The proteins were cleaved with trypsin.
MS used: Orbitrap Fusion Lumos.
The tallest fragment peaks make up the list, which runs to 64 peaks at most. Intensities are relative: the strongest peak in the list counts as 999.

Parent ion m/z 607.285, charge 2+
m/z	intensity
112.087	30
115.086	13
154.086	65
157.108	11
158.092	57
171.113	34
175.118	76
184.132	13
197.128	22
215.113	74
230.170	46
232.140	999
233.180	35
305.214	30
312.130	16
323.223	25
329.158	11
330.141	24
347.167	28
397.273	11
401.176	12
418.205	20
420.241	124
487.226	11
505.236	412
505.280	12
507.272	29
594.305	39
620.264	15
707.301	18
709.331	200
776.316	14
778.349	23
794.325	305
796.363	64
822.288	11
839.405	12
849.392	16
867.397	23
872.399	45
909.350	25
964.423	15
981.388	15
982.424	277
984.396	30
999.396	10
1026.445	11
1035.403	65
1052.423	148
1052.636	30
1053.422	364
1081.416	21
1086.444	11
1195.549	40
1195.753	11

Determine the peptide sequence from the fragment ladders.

The precursor is at m/z 607.285, its charge is 2+, and its neutral mass is 1212.555 Da.

The y ladder begins at 19.018 (water plus a proton) and is read from the C-terminus:
y1 175.118: +156.100 = R
y2 232.140: +57.022 = G
y3 347.167: +115.027 = D
y4 418.205: +71.038 = A
y5 505.236: +87.031 = S
y6 620.264: +115.028 = D
y7 707.301: +87.037 = S
y8 794.325: +87.024 = S
Taking the last y ion from MH+ leaves 419.24 = D with the terminal +304.21

Here is the b series, read from the N-terminus and starting from a proton (1.007):
b1 420.241: +419.234 = D with the terminal +304.21
b2 507.272: +87.031 = S
b3 594.305: +87.033 = S
b4 709.331: +115.026 = D
b5 796.363: +87.032 = S
b6 867.397: +71.034 = A
b7 982.424: +115.027 = D
Between the last b ion and the whole peptide (MH+ - H2O): 213.13 = a gap that may be G + R, or N + V (this step gives no order)

The spectrum is assigned to [+304.2071]-DSSDSADGR, calculated mass 1212.554 Da.

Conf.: high, 99%
What each peak is: 175.118 (y1) | 232.140 (y2) | 347.167 (y3) | 418.205 (y4) | 505.236 (y5) | 620.264 (y6) | 707.301 (y7) | 794.325 (y8) | 420.241 (b1) | 507.272 (b2) | 594.305 (b3) | 709.331 (b4) | 796.363 (b5) | 867.397 (b6) | 982.424 (b7) | 157.108 (y1-H2O) | 158.092 (y1-NH3) | 215.113 (y2-NH3) | 329.158 (y3-H2O) | 330.141 (y3-NH3) | 401.176 (y4-NH3) | 487.226 (y5-H2O) | 776.316 (y8-H2O) | 778.349 (b5-H2O) | 849.392 (b6-H2O) | 964.423 (b7-H2O) | 839.405 (a6) | 112.087 (R-NH3 immonium) | 305.214 (tag ion)